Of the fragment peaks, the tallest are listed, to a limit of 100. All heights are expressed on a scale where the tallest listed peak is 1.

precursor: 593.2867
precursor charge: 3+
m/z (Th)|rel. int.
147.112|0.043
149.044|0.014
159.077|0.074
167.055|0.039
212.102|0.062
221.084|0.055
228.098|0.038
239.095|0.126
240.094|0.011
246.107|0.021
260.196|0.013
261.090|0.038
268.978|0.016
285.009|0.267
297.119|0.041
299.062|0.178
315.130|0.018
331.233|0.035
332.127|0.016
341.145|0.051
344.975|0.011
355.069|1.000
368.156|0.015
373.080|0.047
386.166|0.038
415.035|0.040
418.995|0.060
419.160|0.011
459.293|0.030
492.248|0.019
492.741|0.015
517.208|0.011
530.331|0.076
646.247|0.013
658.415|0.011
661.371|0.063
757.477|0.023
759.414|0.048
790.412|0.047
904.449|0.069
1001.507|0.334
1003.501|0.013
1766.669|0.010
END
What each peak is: 147.112 = y1 +K | 260.196 = y2 +L | 331.233 = y3 +A | 459.293 = y4 +Q | 530.331 = y5 +A | 661.371 = y6 +M | 790.412 = y7 +E | 904.449 = y8 +N | 1001.507 = y9 +P | 159.077 = b2 +SA | 246.107 = b3 +S | 492.248 = y9-H2O^2 | 492.741 = y9-NH3^2 | 228.098 = b3-H2O | 315.130 = b4-H2O | 386.166 = b5-H2O | 517.208 = b6-H2O | 646.247 = b7-H2O | 332.127 = internal AME | 341.145 = internal PNE | 419.160 = internal SAME
ID: SASSAMELPNEMAQALK (0.99)
Elemental formula: C73H124N20O27S2
Precursor error: -0.2 ppm
Matched intensity: 33%
Bond coverage: 11 of 16
Source protein: Acetyl-CoA carboxylase (pod-2, H2L0M0)
Measured neutral mass: 1776.838 Da
Residues whose order the peaks leave open: S1-A2, S4-L8

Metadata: The material is from Caenorhabditis elegans. Sample details: material: whole worm lysate, RNA bait pulldown; time: gravid adult; medium: NGM plates with E. coli HB101. Proteins were cut into peptides with trypsin. The measurements were made on Q Exactive. Multiply charged fragments may be listed at their singly charged m/z, since the data were charge-deconvoluted.